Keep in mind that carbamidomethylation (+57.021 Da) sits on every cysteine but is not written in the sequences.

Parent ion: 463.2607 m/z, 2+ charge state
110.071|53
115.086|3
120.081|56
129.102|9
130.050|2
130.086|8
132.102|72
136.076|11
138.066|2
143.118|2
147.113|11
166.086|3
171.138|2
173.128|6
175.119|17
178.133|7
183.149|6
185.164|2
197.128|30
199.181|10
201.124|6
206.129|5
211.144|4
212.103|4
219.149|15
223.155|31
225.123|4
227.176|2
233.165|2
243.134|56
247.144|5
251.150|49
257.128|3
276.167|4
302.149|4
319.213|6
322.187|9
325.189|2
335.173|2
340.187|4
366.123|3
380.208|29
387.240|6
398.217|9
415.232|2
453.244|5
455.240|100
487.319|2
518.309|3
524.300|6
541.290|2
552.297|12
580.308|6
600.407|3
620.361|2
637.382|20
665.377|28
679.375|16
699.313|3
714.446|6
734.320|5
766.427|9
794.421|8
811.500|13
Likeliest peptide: HLFGPLEL
Probability: 98%
Alternatives: none close
Mods: none
Chemical formula: C45H68N10O11
Calculated mass: 924.5069 Da
Precursor mass error: -0.1 ppm
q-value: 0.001
Precursor neutral mass: 924.507 Da
Residues whose order the peaks leave open: H1-L2
What each peak is:
* 132.10 = y1
* 251.15 = b2
* 398.22 = b3
* 455.24 = b4
* 552.30 = b5
* 665.38 = b6
* 794.42 = b7
* 243.13 = y2-H2O
* 380.21 = b3-H2O
* 223.16 = a2
* 524.30 = a5
* 637.38 = a6
* 766.43 = a7
* 183.15 = internal PL-CO
* 211.14 = internal PL
* 302.15 = internal FGP
* 340.19 = internal PLE
* 415.23 = internal LFGP
* 110.07 = H immonium
* 120.08 = F immonium

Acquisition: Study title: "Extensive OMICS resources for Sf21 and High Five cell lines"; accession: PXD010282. Species listed for the study: Spodoptera frugiperda and Trichoplusia ni. Recorded for this sample: strain: Sf21; material: cells; extract: tryptic peptides, high pH reversed-phase prefractionated; method: MaxQuant Andromeda peak list, HCD FTMS. Proteolysis was carried out with trypsin. Fragment peaks have been charge-reduced to 1+ wherever their charge could be determined.